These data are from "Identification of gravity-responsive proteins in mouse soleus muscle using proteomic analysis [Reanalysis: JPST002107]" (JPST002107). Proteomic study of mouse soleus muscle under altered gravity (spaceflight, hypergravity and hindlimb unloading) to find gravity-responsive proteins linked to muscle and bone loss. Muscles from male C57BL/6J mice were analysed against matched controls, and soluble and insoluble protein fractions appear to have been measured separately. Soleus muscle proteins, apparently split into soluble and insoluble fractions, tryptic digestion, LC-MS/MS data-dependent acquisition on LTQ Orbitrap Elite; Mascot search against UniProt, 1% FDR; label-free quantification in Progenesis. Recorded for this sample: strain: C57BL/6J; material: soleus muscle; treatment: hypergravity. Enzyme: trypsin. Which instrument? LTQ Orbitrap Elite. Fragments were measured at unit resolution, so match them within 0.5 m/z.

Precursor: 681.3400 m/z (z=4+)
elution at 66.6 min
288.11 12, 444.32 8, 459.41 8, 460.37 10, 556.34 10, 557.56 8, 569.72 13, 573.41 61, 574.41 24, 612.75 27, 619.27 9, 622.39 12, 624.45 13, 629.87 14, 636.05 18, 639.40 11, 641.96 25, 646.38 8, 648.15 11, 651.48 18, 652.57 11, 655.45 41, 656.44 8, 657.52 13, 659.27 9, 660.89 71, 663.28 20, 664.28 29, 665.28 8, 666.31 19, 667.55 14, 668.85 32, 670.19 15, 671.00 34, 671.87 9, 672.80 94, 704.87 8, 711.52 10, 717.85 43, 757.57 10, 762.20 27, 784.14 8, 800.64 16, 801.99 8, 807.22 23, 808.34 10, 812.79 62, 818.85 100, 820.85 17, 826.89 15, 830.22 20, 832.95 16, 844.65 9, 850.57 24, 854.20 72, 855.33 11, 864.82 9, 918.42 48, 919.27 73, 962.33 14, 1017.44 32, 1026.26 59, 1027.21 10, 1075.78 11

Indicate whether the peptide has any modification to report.
Yes. To report: carbamylation on K21.

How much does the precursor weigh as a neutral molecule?
Computed: 2721.331 Da. Method: (m/z − 1.00728) × 4.

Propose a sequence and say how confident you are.
1. VQHELDEAEERADIAESQVNK(carb)LR, probability 90%

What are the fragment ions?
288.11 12 [y2], 444.32 8 [y7^2+], 459.41 8 [y3], 460.37 10 [unknown], 556.34 10 [y4-NH3], 557.56 8 [unknown], 569.72 13 [unknown], 573.41 61 [y4], 574.41 24 [y4 M+1], 612.75 27 [unknown], 619.27 9 [unknown], 622.39 12 [unknown], 624.45 13 [unknown], 629.87 14 [unknown], 636.05 18 [unknown], 639.40 11 [unknown], 641.96 25 [unknown], 646.38 8 [unknown], 648.15 11 [unknown], 651.48 18 [unknown], 652.57 11 [unknown], 655.45 41 [unknown], 656.44 8 [unknown], 657.52 13 [unknown], 659.27 9 [unknown], 660.89 71 [unknown], 663.28 20 [unknown], 664.28 29 [unknown], 665.28 8 [unknown], 666.31 19 [unknown], 667.55 14 [unknown], 668.85 32 [b11^2+], 670.19 15 [unknown], 671.00 34 [unknown], 671.87 9 [unknown], 672.80 94 [unknown], 704.87 8 [unknown], 711.52 10 [unknown], 717.85 43 [unknown], 757.57 10 [unknown], 762.20 27 [b13^2+], 784.14 8 [unknown], 800.64 16 [y6], 801.99 8 [unknown], 807.22 23 [unknown], 808.34 10 [unknown], 812.79 62 [b21^3+], 818.85 100 [b14^2+], 820.85 17 [unknown], 826.89 15 [unknown], 830.22 20 [unknown], 832.95 16 [unknown], 844.65 9 [unknown], 850.57 24 [unknown], 854.20 72 [b15^2+], 855.33 11 [unknown], 864.82 9 [unknown], 918.42 48 [b16^2+], 919.27 73 [unknown], 962.33 14 [b17^2+], 1017.44 32 [unknown], 1026.26 59 [b18^2+], 1027.21 10 [unknown], 1075.78 11 [b19^2+]

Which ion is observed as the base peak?
You are looking at b14^2+ at m/z 818.85, which corresponds to the first 14 residues (VQHELDEAEERADI), charge 2+.

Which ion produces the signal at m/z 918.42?
Identity of m/z 918.42: b16^2+ - the first 16 residues (VQHELDEAEERADIAE), charge 2+.